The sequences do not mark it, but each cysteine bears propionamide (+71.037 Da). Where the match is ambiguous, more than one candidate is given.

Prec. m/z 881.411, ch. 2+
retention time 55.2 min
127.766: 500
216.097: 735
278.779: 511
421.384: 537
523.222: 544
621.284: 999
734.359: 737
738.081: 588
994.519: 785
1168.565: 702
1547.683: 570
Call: NTYGTGCFLLCNTGR - very likely, 90%
Modified residues: only the fixed ones | Theoretical neutral mass: 1760.7974 Da | Matched intensity: 55% | Backbone bonds with an ion: 5 of 14 | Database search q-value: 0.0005 | Protein: Glycerol kinase (GK, Q0IID9) | Taxon: Bos taurus | Precursor neutral mass: 1760.807 Da | Order not fixed by the main ion series: N1-T2, Y3-G6, F8-L9, C11-R15
Peak labels: b2 (216.097); y5 (621.284); y6 (734.359); y8 (994.519); y9 (1168.565)

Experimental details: This one is from Bos taurus. Proteolysis: trypsin. MS instrument: Q Exactive HF.